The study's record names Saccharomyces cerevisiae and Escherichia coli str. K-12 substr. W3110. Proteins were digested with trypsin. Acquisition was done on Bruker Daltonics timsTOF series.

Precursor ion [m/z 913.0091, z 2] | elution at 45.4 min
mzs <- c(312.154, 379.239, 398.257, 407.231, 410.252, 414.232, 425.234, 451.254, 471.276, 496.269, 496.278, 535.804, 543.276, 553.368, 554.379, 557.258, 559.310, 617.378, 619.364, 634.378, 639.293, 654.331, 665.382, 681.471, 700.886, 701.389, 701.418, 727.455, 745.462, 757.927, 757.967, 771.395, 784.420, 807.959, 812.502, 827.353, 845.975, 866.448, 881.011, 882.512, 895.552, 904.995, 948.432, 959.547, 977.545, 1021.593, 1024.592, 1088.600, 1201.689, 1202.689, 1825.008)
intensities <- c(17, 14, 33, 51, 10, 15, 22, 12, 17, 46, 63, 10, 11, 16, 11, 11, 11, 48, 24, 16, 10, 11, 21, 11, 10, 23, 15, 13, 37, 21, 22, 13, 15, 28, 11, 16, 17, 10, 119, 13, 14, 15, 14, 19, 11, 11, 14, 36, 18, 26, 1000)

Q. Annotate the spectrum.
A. 1825.01: precursor, 881.01: precursor-CH4SO(2+), 496.28: b5, 407.23: y3, 617.38: y5, 745.46: y6, 1088.60: y9, 807.96: y14(2+), 1202.69: y10 13C, 701.39: b13-NH3(2+), 425.23: b4, 665.38: y11(2+), 757.93: b14-NH3(2+), 959.55: y8, 1201.69: y10, 312.15: b3, 471.28: y8-H2O(2+), 553.37: y5-CH4SO, 414.23: internal TIAQ, 866.45: b8, 535.80: y9-H2O(2+), 700.89: y12(2+)

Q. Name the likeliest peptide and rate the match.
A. [Gln->pyro-Glu]-QVTIAQLEDVKPLLM[Oxidation]K [0.99]

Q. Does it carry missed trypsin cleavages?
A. None.

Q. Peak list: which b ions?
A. b3, b4, b5 and b8.